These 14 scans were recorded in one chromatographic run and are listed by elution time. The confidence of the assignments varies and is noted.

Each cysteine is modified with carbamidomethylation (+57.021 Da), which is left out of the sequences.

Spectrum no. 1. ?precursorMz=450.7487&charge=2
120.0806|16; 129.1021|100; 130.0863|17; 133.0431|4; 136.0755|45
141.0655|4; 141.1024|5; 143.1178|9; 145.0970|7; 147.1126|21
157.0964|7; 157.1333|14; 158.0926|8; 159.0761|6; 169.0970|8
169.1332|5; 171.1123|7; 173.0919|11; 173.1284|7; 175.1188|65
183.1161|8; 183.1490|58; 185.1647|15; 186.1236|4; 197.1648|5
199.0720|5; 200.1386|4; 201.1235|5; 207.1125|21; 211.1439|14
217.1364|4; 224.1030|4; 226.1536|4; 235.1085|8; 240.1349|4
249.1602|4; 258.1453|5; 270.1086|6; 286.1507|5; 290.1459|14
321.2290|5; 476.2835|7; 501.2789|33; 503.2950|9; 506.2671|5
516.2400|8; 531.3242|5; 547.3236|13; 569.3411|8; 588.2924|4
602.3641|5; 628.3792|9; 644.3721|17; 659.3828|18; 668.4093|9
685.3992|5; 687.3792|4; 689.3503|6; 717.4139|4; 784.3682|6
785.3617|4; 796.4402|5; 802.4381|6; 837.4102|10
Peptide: KDVGPTQR
Confidence: 70%
Other candidates: SGPQIRDK, 15%
Ion assignments, taking the likeliest candidate:
y1	175.1188
y4	501.2789
y1-NH3	158.0926
y2-NH3	286.1507
b5-H2O²⁺	240.1349

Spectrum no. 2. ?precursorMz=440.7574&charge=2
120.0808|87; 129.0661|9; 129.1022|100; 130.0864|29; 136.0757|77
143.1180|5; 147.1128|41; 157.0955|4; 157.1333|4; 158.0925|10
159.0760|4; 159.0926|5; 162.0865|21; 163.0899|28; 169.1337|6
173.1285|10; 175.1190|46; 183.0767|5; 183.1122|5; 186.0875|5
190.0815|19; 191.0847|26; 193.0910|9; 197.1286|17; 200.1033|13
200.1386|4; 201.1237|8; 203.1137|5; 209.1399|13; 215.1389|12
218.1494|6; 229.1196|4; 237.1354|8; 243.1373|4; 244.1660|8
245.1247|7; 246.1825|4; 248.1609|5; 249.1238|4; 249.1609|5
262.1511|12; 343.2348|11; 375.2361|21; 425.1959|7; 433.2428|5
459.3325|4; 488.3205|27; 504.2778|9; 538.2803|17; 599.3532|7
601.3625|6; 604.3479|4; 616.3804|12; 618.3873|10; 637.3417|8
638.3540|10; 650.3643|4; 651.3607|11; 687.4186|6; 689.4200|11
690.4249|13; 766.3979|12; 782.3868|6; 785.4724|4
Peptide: HVGMIPVK
Confidence: 90%
Modifications: none
Bond coverage: 5 of 7
Protein: Harmonin (USH1C, A0A8V0ZX79)
Protein positions: 181-188
Order not shown by the fragments: H1-V2, G3-M4
Ion assignments:
y1	147.1128
y2	246.1825
y3	343.2348
b2	237.1354
b4	425.1959
b5	538.2803
y1-H2O	129.1022
y1-NH3	130.0864
a2	209.1399

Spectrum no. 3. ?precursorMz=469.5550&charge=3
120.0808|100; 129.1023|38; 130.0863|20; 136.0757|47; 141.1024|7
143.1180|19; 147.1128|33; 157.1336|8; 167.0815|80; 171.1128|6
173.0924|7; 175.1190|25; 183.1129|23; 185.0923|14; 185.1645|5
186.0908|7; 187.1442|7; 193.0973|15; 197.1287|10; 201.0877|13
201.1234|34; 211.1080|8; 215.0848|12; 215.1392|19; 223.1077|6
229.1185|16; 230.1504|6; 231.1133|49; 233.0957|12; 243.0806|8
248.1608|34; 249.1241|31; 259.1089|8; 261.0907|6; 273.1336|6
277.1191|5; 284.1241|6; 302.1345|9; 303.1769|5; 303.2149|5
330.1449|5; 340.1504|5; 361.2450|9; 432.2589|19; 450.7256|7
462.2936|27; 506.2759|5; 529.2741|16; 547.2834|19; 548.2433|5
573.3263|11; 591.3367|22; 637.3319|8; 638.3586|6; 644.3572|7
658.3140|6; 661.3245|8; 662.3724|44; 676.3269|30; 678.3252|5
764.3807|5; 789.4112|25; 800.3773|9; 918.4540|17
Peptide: EMEVELEDERK
Confidence: 99%
Modifications: none
Bond coverage: 8 of 10
Protein: Myosin-9 (MYH9, P14105)
Protein positions: 1593-1603
Order not shown by the fragments: E1-M2, E3-V4
Ion assignments:
y1	147.1128
y2	303.2149
y3	432.2589
y4	547.2834
y5	676.3269
y6	789.4112
y7	918.4540
b2	261.0907
y1-H2O	129.1023
y1-NH3	130.0863
y4-H2O	529.2741
y5-H2O	658.3140
y7-H2O²⁺	450.7256
b2-H2O	243.0806
a2	233.0957
Likely also present: EFAETITK (2+, m/z 469.75): y2 248.1608, b2 277.1191, y3 361.2450, y4 462.2936, y5 591.3367, y6 662.3724

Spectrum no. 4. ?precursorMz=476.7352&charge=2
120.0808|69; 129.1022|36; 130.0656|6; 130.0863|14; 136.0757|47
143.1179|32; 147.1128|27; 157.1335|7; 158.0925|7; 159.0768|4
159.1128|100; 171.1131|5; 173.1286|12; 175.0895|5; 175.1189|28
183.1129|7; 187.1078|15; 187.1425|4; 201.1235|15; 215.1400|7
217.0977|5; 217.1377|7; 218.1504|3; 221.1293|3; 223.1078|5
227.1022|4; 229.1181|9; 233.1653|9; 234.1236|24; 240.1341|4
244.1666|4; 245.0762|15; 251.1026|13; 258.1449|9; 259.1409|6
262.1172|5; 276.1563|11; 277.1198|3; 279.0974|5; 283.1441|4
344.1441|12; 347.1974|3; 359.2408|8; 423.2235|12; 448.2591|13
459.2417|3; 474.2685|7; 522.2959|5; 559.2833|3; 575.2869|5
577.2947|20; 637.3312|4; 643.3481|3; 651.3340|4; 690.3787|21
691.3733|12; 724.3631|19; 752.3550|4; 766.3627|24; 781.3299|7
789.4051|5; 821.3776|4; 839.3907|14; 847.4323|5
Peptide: SVDEVFEK
Confidence: 99%
Modifications: none
Bond coverage: 6 of 7
Order not shown by the fragments: S1-V2
Ion assignments:
y1	147.1128
y2	276.1563
y3	423.2235
y4	522.2959
y5	651.3340
y6	766.3627
b2	187.1078
y1-H2O	129.1022
y1-NH3	130.0863
y2-H2O	258.1449
a2	159.1128
int VDE	344.1441
F immonium	120.0808

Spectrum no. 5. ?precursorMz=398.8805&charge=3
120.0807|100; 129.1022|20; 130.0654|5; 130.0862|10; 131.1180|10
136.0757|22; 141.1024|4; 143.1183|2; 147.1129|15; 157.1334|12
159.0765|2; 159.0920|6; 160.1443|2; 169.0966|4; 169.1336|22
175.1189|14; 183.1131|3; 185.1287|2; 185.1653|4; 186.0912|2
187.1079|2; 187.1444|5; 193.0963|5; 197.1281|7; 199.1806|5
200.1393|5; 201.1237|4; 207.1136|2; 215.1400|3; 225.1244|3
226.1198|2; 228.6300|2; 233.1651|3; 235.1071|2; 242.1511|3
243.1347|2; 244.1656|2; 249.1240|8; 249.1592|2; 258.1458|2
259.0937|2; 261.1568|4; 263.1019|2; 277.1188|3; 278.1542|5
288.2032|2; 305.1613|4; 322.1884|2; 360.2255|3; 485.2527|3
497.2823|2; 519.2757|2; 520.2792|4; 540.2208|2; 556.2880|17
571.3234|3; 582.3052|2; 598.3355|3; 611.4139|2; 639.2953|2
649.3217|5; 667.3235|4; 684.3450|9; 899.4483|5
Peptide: VPVDWTHVNK
Confidence: 99%
Modifications: none
Bond coverage: 7 of 9
Protein: Plastin-1 (PLS1, P19179)
Protein positions: 437-446
Order not shown by the fragments: V1-P2, D4-W5
Ion assignments:
y1	147.1129
y2	261.1568
y3	360.2255
y4	497.2823
y5	598.3355
y7	899.4483
b2	197.1281
y1-H2O	129.1022
y1-NH3	130.0862
a2	169.1336
W immonium	159.0920

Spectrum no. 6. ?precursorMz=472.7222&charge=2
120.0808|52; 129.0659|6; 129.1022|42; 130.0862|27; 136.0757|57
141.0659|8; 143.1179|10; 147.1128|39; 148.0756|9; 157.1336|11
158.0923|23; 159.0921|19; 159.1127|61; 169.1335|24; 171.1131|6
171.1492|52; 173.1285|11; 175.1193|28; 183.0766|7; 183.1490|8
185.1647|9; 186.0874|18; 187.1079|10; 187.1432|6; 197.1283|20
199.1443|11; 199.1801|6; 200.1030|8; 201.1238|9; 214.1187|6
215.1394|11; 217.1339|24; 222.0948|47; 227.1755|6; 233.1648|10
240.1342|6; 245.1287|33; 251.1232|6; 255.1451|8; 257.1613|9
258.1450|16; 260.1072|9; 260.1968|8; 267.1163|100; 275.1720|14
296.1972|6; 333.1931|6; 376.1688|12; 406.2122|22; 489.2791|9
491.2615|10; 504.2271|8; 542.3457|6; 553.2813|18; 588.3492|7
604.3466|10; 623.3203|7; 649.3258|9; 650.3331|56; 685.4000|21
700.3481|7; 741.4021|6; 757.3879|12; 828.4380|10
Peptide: MYPFMQK
Confidence: 99%
Modifications: none
Bond coverage: 5 of 6
Protein: Epoxide hydrolase 1 (EPHX1L, E1C7F4)
Protein positions: 313-319
Order not shown by the fragments: M1-Y2
Ion assignments:
y1	147.1128
y2	275.1720
y3	406.2122
y4	553.2813
y5	650.3331
y1-H2O	129.1022
y1-NH3	130.0862
y2-H2O	257.1613
y2-NH3	258.1450
a2	267.1163
int PFM	376.1688
int PFMQ	504.2271
F immonium	120.0808
Y immonium	136.0757

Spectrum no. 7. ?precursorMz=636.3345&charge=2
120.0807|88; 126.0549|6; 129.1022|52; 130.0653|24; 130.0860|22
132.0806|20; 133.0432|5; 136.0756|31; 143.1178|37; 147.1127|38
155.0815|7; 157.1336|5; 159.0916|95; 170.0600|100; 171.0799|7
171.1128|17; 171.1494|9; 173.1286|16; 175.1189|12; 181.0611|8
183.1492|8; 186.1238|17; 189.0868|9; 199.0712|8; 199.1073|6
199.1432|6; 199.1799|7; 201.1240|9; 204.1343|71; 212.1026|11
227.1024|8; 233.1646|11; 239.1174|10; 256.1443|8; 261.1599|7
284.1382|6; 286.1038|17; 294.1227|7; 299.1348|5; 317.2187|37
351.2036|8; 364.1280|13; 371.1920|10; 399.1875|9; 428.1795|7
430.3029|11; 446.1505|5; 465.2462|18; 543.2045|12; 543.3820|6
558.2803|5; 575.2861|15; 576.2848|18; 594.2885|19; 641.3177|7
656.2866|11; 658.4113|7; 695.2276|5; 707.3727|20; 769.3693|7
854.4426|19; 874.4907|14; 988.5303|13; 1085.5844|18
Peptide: WPNSEDIILGK
Confidence: 99%
Modifications: none
Bond coverage: 9 of 10
Protein: Maltase-glucoamylase (MGAM, A0A8V0XE23)
Protein positions: 1303-1313
Order not shown by the fragments: S4-E5
Ion assignments:
y1	147.1127
y2	204.1343
y3	317.2187
y4	430.3029
y5	543.3820
y6	658.4113
y8	874.4907
y9	988.5303
y10	1085.5844
b2	284.1382
y1-H2O	129.1022
y1-NH3	130.0860
y2-H2O	186.1238
a2	256.1443
int PNS	299.1348
int PNSE	428.1795
int NSED	446.1505
int PNSED	543.2045
int PNSEDI	656.2866
W immonium	159.0916

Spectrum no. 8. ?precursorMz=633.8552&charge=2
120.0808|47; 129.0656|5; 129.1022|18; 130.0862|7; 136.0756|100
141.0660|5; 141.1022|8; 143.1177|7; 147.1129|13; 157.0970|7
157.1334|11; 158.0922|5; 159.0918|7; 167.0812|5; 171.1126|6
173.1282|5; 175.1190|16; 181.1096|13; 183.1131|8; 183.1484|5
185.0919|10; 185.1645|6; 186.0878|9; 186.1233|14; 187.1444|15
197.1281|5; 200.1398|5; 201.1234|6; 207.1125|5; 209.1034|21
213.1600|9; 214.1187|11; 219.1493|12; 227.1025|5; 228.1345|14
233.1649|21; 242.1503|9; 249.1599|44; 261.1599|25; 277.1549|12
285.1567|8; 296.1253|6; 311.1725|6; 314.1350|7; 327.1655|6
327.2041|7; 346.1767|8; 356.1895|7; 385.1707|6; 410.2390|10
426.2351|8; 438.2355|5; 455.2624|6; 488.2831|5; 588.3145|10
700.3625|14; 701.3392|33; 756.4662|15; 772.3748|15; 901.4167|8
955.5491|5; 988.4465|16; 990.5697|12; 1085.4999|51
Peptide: YISFPTQVLAK
Confidence: 90%
Modifications: none
Bond coverage: 3 of 10
Protein: Adenosine 3'-phospho 5'-phosphosulfate transporter 1 (SLC35B2, A0A8V0ZAQ1)
Protein positions: 341-351
Order not shown by the fragments: Y1-I2, S3-F4, P5-A10
Ion assignments:
y1	147.1129
y7	756.4662
y9	990.5697
b2	277.1549
y1-H2O	129.1022
y1-NH3	130.0862
y2-H2O	200.1398
y2-NH3	201.1234
b3-H2O	346.1767
a2	249.1599
int PTQ	327.1655
int PTQV	426.2351
F immonium	120.0808
Y immonium	136.0756
Likely also present: AGLNVLFVPSEAPYHER (3+, m/z 633.66): b2 129.0656, y1 175.1190, b3 242.1503, b5 455.2624, y5 701.3392, y6 772.3748, y7 901.4167, y8 988.4465, y9 1085.4999

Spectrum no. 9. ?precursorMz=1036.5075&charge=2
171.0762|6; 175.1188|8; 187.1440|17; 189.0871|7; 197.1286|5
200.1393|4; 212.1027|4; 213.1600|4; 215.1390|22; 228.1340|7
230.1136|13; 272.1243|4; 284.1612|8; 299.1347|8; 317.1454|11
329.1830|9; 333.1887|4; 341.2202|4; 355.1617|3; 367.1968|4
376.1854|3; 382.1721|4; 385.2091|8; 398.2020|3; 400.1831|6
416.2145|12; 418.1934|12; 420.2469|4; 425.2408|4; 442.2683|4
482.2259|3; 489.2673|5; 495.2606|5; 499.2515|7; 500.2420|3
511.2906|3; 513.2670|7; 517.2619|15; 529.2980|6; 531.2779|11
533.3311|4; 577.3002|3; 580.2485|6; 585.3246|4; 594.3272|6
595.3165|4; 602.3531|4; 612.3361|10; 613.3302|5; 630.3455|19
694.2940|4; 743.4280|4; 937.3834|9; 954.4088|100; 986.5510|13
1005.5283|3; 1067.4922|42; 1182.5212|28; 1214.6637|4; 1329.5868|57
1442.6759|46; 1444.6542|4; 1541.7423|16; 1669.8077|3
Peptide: ITSTQVIFDIPYNSCGTR
Confidence: 99%
Modifications: only the fixed ones
Bond coverage: 12 of 17
Order not shown by the fragments: I1-T2, S3-T4, P11-Y12, S14-C15, G16-T17
Ion assignments:
y1	175.1188
y3	333.1887
y5	580.2485
y6	694.2940
y8	954.4088
y9	1067.4922
y10	1182.5212
y11	1329.5868
y12	1442.6759
y13	1541.7423
y14	1669.8077
b2	215.1390
b5	531.2779
b6	630.3455
b7	743.4280
b9	1005.5283
y8-NH3	937.3834
b2-H2O	197.1286
b3-H2O	284.1612
b4-H2O	385.2091
b5-H2O	513.2670
b6-H2O	612.3361
a2	187.1440
a6	602.3531
int TS-H2O	171.0762
int TS	189.0871
int QV-CO	200.1393
int TQ-H2O	212.1027
int VI	213.1600
int QV	228.1340
int TQ	230.1136
int STQ-H2O	299.1347
int STQ	317.1454
int TQV	329.1830
int QVI	341.2202
int IFD	376.1854
int STQV	416.2145
int TSTQ	418.1934
int TQVI	442.2683
int IFDI	489.2673

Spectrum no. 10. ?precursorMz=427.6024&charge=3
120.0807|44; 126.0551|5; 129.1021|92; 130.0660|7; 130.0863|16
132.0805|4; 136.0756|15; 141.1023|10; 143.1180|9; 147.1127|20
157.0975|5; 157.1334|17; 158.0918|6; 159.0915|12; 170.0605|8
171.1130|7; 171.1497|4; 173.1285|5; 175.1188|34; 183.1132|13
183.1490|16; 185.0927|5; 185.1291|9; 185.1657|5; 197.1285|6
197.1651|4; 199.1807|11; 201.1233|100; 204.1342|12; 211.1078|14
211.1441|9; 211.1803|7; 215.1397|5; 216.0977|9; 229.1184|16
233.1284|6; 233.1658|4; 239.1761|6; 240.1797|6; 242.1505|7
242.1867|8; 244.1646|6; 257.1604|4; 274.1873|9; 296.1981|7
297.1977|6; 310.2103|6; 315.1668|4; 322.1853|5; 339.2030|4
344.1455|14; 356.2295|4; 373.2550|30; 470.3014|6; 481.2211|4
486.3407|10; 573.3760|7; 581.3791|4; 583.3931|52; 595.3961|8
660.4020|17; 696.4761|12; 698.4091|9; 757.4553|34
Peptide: DLDLKIPIVVR
Confidence: 99%
Modifications: none
Bond coverage: 8 of 10
Protein: Succinate--CoA ligase [ADP-forming] subunit beta, mitochondrial (SUCLA2, Q5F3B9)
Protein positions: 397-407
Order not shown by the fragments: D1-L2, L4-K5
Ion assignments:
y1	175.1188
y2	274.1873
y3	373.2550
y4	486.3407
y5	583.3931
y6	696.4761
b2	229.1184
b3	344.1455
b6	698.4091
y1-NH3	158.0918
y2-NH3	257.1604
y3-NH3	356.2295
b2-H2O	211.1078
a2	201.1233
int PIV	310.2103

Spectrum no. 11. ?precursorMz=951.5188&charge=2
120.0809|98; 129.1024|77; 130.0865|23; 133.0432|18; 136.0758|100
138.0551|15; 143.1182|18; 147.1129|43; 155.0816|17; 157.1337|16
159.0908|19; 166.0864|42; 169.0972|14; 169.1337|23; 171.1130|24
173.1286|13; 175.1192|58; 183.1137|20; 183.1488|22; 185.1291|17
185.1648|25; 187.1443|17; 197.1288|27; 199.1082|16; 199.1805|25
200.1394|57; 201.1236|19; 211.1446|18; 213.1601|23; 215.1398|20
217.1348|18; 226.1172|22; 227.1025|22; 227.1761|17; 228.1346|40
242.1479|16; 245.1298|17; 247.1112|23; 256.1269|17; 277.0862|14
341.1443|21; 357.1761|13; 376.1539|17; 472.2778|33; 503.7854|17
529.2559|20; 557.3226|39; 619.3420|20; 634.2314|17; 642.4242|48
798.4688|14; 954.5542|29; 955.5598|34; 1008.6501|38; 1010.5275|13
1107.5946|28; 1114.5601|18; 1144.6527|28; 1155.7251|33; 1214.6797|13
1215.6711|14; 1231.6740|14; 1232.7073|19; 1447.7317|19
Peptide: VM(ox)EEEIFGPVLPIVSVK
Confidence: 90%
Modifications: oxidation on M2
Bond coverage: 7 of 16
Order not shown by the fragments: V1-M2, G8-L11, P12-V16
Ion assignments:
y1	147.1129
y6	642.4242
y10	1008.6501
y11	1155.7251
b2	247.1112
b3	376.1539
b5	634.2314
y1-H2O	129.1024
y1-NH3	130.0865
b2-CH4SO	183.1137
F immonium	120.0809

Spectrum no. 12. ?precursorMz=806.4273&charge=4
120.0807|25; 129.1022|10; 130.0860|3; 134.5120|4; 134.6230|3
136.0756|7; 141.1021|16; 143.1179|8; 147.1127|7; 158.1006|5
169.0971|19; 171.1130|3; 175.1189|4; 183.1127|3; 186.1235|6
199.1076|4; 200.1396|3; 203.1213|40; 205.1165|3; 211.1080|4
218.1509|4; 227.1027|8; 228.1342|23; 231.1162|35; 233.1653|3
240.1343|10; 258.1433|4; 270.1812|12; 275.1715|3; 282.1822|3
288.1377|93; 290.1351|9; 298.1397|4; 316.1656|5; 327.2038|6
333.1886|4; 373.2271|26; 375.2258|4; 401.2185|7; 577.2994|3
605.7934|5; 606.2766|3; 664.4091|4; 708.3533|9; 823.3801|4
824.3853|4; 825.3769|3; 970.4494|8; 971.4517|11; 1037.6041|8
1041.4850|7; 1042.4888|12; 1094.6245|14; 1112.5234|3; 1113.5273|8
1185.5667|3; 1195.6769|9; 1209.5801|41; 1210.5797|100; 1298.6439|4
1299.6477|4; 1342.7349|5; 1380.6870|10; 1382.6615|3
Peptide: APELLFRPDLIGEECEGLHEVLVFAIQK
Confidence: 60%
Ion assignments:
y1	147.1127
y2	275.1715
b2	169.0971
b3	298.1397
y1-H2O	129.1022
y1-NH3	130.0860
y2-NH3	258.1433
a2	141.1021
F immonium	120.0807
Likely also present: MVGLPAAFDMMLTGR (2+, m/z 805.40): y1 175.1189, b2 231.1162, b3 288.1377, y3 333.1886, b4 401.2185, y6 708.3533, y7 823.3801, y8 970.4494, y9 1041.4850, y10 1112.5234, y11 1209.5801

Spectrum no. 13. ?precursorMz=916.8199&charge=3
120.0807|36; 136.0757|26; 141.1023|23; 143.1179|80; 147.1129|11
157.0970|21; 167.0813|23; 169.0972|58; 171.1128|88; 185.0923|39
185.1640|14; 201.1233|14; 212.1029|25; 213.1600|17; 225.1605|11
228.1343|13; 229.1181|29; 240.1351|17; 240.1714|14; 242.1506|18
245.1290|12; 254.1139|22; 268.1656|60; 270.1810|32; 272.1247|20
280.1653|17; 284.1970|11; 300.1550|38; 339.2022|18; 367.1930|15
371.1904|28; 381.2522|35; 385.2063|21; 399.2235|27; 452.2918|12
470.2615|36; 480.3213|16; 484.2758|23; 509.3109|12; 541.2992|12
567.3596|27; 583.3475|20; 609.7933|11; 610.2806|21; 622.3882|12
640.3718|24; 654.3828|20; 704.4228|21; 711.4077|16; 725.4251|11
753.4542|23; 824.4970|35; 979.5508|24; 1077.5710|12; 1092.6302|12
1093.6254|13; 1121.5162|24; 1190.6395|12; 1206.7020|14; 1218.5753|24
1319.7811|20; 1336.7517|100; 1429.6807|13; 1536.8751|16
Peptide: GIGLGFVQHLLALPNPPEWVFAGCR
Confidence: 90%
Modifications: only the fixed ones
Bond coverage: 7 of 24
Order not shown by the fragments: G1-I2, L4-A12, P14-N15, P17-V20, F21-R25
Ion assignments:
y5	610.2806
y9	1121.5162
y10	1218.5753
y10²⁺	609.7933
y12	1429.6807
b2	171.1128
b3	228.1343
b12	1206.7020
b13	1319.7811
a2	143.1179
int IGL	284.1970
F immonium	120.0807

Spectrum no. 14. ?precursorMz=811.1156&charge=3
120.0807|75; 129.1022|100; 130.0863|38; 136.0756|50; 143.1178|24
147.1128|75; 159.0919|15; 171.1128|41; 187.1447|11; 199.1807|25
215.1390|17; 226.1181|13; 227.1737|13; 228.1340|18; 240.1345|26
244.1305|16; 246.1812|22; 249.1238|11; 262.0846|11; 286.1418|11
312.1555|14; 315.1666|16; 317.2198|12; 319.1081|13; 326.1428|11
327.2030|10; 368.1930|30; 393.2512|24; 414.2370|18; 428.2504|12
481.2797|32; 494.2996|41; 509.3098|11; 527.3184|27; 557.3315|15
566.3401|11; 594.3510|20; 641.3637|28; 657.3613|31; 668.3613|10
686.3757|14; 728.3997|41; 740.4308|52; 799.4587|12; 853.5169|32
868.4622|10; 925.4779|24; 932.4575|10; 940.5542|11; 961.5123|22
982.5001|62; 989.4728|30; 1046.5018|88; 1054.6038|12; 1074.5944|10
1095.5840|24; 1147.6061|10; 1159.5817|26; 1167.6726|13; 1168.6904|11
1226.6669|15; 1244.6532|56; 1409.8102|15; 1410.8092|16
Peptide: YGFLLPAAQIIPTAEETWLGLK
Confidence: 90%
Modifications: none
Bond coverage: 6 of 21
Protein: Carboxypeptidase A2 (CPA2, A0A8V0XSY3)
Protein positions: 387-408
Order not shown by the fragments: Y1-Q9, T13-L19, G20-L21
Ion assignments:
y1	147.1128
y3	317.2198
y10	1147.6061
y11	1244.6532
b9	961.5123
b10	1074.5944
y1-H2O	129.1022
y1-NH3	130.0863
int PAA	240.1345
int PAAQ	368.1930
int PAAQI	481.2797
F immonium	120.0807
Y immonium	136.0756
W immonium	159.0919

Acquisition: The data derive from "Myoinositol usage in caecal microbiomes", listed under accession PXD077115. Organism of origin: Gallus gallus. Conditions of this sample: material: enrichment culture cell pellet from caecal digesta; treatment: 13C-labelled myo-inositol, 1 mM; dose: 1 mM; time: 8 hour incubation; medium: anaerobic minimal medium, 39 °C. The proteins had been digested by trypsin. MS instrument: Q Exactive HF | fragmentation: HCD.